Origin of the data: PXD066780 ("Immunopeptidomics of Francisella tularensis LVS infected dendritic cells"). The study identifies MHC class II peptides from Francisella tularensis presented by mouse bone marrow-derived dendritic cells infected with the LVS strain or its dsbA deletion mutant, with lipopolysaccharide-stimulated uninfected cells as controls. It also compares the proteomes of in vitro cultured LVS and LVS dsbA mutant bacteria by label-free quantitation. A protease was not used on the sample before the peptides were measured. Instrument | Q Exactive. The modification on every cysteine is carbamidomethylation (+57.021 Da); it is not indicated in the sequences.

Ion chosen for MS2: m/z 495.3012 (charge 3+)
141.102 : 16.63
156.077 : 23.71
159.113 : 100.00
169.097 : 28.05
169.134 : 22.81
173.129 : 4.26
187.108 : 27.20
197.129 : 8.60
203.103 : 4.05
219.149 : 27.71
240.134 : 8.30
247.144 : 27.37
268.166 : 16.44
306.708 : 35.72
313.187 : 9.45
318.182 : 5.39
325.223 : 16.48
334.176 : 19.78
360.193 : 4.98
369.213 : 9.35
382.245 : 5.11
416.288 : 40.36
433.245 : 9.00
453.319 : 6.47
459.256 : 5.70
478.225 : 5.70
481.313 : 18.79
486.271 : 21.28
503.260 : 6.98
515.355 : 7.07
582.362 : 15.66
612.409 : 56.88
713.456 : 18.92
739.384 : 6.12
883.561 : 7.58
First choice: SVFVAPAVTPVKGVL - 0.99
PTMs: none
Bonds covered: 8 of 14
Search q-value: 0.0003
From protein: Cyclic GMP-AMP phosphodiesterase SMPDL3A (Smpdl3a, P70158)
Observed mass: 1482.882 Da
Annotation:
141.102 : 16.63 "unassigned"
156.077 : 23.71 "unassigned"
159.113 : 100.00 "a2"
169.097 : 28.05 "b2-H2O"
169.134 : 22.81 "internal PV-CO"
173.129 : 4.26 "unassigned"
187.108 : 27.20 "b2"
197.129 : 8.60 "internal PV"
203.103 : 4.05 "unassigned"
219.149 : 27.71 "internal VF-CO"
240.134 : 8.30 "internal APA"
247.144 : 27.37 "internal VF"
268.166 : 16.44 "internal VAP"
306.708 : 35.72 "y6++"
313.187 : 9.45 "unassigned"
318.182 : 5.39 "internal FVA"
325.223 : 16.48 "internal PVK"
334.176 : 19.78 "b3"
360.193 : 4.98 "unassigned"
369.213 : 9.35 "internal PAVT"
382.245 : 5.11 "internal PVKG"
416.288 : 40.36 "y4"
433.245 : 9.00 "b4"
453.319 : 6.47 "unassigned"
459.256 : 5.70 "unassigned"
478.225 : 5.70 "unassigned"
481.313 : 18.79 "internal PVKGV"
486.271 : 21.28 "b5-H2O"
503.260 : 6.98 "unassigned"
515.355 : 7.07 "y5"
582.362 : 15.66 "unassigned"
612.409 : 56.88 "y6"
713.456 : 18.92 "y7"
739.384 : 6.12 "unassigned"
883.561 : 7.58 "y9"